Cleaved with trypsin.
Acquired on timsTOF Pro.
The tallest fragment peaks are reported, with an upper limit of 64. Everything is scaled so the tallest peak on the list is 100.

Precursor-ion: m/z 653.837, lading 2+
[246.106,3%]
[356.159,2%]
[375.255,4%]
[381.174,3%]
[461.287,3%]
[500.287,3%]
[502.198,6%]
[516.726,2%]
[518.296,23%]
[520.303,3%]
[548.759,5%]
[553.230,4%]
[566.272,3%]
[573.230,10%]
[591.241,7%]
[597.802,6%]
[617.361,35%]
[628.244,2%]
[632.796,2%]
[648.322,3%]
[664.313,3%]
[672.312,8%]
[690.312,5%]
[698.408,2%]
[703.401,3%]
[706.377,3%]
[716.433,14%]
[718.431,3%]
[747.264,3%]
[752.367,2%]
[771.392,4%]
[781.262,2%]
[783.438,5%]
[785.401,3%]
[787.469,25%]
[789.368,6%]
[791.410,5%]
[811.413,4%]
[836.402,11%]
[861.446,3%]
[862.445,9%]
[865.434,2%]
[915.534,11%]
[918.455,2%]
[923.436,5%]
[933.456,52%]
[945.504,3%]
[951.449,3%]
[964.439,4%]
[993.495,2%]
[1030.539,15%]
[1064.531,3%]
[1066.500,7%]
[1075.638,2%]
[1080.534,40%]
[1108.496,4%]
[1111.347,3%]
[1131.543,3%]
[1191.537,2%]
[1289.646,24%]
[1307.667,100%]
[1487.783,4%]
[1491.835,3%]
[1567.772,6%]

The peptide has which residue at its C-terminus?
Lysine, K.

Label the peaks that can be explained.
518.296 is y5; 617.361 is y6; 716.433 is y7; 787.469 is y8; 915.534 is y9; 1030.539 is y10; 591.241 is b5; 690.312 is b6; 789.368 is b7; 500.287 is y5-H2O; 698.408 is y7-H2O; 502.198 is b4-H2O; 573.230 is b5-H2O; 672.312 is b6-H2O

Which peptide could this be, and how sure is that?
EFDQAVVGTVNK
Probability correct: 99%

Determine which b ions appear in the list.
b5, b6 and b7.

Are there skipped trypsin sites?
Zero missed sites.